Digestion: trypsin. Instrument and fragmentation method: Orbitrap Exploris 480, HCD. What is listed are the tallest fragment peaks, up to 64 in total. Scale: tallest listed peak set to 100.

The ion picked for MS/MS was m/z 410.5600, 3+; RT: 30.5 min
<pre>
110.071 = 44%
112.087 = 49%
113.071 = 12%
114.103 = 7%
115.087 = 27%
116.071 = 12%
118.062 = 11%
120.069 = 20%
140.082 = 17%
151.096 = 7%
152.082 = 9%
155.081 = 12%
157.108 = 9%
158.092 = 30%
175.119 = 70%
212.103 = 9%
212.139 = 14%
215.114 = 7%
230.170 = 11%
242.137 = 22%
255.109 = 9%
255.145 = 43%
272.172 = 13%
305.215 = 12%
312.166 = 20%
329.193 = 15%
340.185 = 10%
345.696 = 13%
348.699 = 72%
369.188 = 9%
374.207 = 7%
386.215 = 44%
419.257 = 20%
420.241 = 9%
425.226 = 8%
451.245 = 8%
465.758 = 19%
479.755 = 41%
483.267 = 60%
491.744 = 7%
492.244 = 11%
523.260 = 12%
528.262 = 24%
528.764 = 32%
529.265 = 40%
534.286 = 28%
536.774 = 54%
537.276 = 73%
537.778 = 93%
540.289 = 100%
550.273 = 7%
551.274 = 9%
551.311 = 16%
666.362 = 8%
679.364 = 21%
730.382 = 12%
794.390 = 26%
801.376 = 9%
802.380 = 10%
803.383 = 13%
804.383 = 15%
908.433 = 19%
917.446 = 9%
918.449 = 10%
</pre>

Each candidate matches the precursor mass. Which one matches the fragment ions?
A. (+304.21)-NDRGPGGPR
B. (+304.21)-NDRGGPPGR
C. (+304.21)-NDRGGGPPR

Result: A, (+304.21)-NDRGPGGPR. Count of matched b and y ions: 14 for A, 11 for B and 11 for C.

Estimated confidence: near certain
Assignments:
mz,ion
175.119,y1+
272.172,y2+
329.193,y3+
386.215,y4+
483.267,y5+
242.137,y5++
540.289,y6+
348.699,y7++
419.257,b1+
534.286,b2+
345.696,b3++
374.207,b4++
451.245,b6++
479.755,b7++
157.108,y1-H2O+
158.092,y1-NH3+
255.145,y2-NH3+
312.166,y3-NH3+
369.188,y4-NH3+
523.260,y6-NH3+
679.364,y7-NH3+
340.185,y7-NH3++
794.390,y8-NH3+
730.382,b4-NH3+
155.081,internal-GP
212.103,internal-GPG
112.087,imm(R-NH3)
305.215,cleaved tag